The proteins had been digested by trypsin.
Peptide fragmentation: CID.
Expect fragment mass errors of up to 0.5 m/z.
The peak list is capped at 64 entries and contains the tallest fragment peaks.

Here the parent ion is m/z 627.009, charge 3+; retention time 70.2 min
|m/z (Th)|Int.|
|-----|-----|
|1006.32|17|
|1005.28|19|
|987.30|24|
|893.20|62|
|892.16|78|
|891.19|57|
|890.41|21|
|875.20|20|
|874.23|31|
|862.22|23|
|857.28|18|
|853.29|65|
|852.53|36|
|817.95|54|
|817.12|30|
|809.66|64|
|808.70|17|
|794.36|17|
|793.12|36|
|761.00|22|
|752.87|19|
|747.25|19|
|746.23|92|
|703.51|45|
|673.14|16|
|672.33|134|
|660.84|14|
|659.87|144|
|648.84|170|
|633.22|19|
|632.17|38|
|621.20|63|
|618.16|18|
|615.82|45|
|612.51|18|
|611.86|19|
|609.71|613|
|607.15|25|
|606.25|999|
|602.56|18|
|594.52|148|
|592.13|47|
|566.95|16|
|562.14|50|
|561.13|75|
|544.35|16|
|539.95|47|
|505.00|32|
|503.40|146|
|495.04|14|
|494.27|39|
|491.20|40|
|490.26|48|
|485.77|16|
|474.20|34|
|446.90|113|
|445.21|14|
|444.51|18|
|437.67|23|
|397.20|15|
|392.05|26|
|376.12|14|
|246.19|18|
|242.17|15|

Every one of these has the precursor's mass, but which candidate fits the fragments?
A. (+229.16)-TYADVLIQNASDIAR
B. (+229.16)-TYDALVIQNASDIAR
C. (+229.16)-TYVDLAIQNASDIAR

Candidate B. Tally of matched b and y ions: 11 for A, 13 for B and 11 for C.

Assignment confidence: 0.99
Fragment annotation:
  437.67 y8++
  446.90 b6++
  474.20 y4
  503.40 b7++
  561.13 y5
  632.17 y6
  633.22 y6 M+1
  659.87 b10++
  746.23 y7
  747.25 y7 M+1
  761.00 b12++
  987.30 y9